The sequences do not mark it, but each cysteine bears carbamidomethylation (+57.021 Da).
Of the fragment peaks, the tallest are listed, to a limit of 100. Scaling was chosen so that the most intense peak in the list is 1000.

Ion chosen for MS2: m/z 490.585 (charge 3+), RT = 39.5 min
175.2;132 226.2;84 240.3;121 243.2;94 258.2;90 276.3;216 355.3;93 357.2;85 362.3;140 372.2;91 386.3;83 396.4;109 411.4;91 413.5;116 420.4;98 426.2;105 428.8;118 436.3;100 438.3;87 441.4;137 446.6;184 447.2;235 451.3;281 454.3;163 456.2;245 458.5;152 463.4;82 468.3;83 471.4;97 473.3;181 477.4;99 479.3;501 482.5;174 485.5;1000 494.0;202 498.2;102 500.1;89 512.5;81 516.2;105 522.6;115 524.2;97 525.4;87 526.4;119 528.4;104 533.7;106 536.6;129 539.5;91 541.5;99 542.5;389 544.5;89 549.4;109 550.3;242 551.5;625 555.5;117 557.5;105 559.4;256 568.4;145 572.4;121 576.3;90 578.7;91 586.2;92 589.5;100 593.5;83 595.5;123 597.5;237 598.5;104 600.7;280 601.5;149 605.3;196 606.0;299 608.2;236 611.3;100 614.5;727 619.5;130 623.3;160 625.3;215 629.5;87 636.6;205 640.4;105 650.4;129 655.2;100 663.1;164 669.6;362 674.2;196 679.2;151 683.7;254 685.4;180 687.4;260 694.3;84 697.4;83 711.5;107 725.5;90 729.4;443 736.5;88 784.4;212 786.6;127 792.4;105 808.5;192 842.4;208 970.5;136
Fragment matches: {"175.2": "y1", "451.3": "y3", "729.4": "y5", "842.4": "y6", "970.5": "y7", "485.5": "y7^2+", "243.2": "b2", "372.2": "b3", "428.8": "b7^2+", "669.6": "y10-H2O^2+", "614.5": "y4 or y9^2+"}
Suggested sequence: NQEKKIDYFER
ID confidence: high
Other possibilities: n/a
Mods: none
Chemical formula: C65H100N18O21
Calculated monoisotopic mass: 1468.7310 Da
Intensity explained: 21%
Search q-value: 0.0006
Species: Pogona vitticeps
Neutral mass: 1468.733 Da
Order not fixed by the main ion series: N1-Q2, F9-E10

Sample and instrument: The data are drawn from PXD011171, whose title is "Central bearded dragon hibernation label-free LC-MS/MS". The analysed material came from Pogona vitticeps. Proteolysis: trypsin. Run on Orbitrap Fusion Lumos. Fragments were measured at unit resolution, so match them within 0.5 m/z.